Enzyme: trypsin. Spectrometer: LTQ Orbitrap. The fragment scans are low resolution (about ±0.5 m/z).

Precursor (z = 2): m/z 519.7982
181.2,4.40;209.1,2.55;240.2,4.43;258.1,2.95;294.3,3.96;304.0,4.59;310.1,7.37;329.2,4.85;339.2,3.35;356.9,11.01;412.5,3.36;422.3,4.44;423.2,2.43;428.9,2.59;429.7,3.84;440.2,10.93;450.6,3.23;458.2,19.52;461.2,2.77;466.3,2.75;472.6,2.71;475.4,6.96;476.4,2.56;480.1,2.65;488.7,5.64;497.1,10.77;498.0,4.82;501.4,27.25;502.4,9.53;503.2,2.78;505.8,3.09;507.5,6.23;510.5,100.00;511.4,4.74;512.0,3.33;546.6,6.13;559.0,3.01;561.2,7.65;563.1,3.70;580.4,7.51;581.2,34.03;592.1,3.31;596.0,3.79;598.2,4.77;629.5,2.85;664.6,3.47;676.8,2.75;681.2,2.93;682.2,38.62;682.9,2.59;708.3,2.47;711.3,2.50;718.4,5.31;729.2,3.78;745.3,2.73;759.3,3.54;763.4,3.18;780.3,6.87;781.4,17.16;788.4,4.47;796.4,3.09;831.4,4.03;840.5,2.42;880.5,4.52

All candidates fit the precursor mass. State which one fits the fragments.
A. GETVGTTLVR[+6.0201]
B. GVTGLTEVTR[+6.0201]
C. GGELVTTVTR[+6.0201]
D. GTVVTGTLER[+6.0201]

GTVVTGTLER[+6.0201], labeled D. Tally of matched b and y ions: 2 for A, 4 for B, 3 for C and 11 for D.

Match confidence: secure, 99%
Ion assignments: {"precursor-H2O++": 510.5, "y6": 682.2, "y5": 581.2, "b5": 458.2, "y7": 781.4, "b4": 356.9, "b5-H2O": 440.2, "b6-H2O": 497.1, "y2": 310.1, "a4": 329.2, "b6-H2O isotope": 498.0, "b7-H2O": 598.2, "y8": 880.5, "b3-H2O": 240.2, "b8": 729.2, "b4-H2O": 339.2, "y7-H2O": 763.4, "b3": 258.1, "b8-H2O": 711.3}